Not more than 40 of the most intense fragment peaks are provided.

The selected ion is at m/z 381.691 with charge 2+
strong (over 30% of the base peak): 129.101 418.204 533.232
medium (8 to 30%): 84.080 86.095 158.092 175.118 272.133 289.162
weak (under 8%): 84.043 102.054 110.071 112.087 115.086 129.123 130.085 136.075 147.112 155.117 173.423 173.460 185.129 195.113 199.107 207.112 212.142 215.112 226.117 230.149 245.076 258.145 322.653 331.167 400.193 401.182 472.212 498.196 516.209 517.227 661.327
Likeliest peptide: TKDEGGR
Match confidence: high, 99%
Alternative assignments: none found
Chemical formula: C29H51N11O13; Cleavages seen: 5 of 6; From protein: Elongation factor Tu (tuf, Q8R603); Position in protein: 313-319; Precursor neutral mass: 761.367 Da
Fragment annotation:
mz,ion
84.043,imm(E-H2O)
84.080,imm(K-NH3)
102.054,imm(E)
112.087,imm(R-NH3)
158.092,y1-NH3
175.118,y1
212.142,b2-H2O
215.112,y2-NH3
230.149,b2
245.076,internal DE
272.133,y3-NH3
289.162,y3
322.653,y6-NH3++
331.167,y6++
400.193,y4-H2O
401.182,y4-NH3
418.204,y4
516.209,y5-NH3
533.232,y5
661.327,y6

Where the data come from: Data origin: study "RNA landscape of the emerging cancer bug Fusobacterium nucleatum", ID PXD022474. The sample comes from Fusobacterium nucleatum subsp. nucleatum ATCC 23726. The sample: strain: ATCC 23726. Proteins were cut into peptides with trypsin. The peptide ions were fragmented by HCD; the mass spectrometer was Orbitrap Fusion.